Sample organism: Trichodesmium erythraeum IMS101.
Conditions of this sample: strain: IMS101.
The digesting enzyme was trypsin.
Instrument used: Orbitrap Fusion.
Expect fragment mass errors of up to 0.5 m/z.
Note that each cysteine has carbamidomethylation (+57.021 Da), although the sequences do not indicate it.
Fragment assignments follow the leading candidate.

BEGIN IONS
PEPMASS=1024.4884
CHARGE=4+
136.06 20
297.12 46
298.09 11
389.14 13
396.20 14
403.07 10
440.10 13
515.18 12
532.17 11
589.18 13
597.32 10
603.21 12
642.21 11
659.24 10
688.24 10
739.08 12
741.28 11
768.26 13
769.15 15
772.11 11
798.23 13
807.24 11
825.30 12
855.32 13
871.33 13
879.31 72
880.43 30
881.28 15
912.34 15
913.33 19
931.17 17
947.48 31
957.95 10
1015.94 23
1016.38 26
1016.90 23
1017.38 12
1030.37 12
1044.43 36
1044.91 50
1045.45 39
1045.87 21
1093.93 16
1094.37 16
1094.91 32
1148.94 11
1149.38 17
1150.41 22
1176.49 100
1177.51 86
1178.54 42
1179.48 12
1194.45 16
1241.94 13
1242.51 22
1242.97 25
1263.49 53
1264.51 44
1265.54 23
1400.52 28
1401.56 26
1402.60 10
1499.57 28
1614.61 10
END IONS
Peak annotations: 879.31 -> y7; 440.10 -> y7++; 1176.49 -> y10; 1263.49 -> y11; 1400.52 -> y12; 1614.61 -> y14; 1016.38 -> y18++; 1044.91 -> y19++; 1094.37 -> y20++; 1242.51 -> y23++; 659.24 -> b6; 855.32 -> b15++; 1148.94 -> y21-H2O++; 642.21 -> b6-NH3; 1030.37 -> b9-NH3; 1150.41 -> b22-H2O++; 1499.57 -> y13 or b28-H2O++; 136.06 -> immonium Y; 880.43 -> y7 M+1; 1177.51 -> y10 M+1; 1264.51 -> y11 M+1; 1401.56 -> y12 M+1
Call: SNNETLM[Oxidation]QLTDADYPAQVGPGVYDVHSPSIPTTEYLR
Reliability: high, 90%
Formula: C178H272N46O63S
Error: +0.7 ppm
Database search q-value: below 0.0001
Taxon: Trichodesmium erythraeum
Precursor neutral mass: 4093.924 Da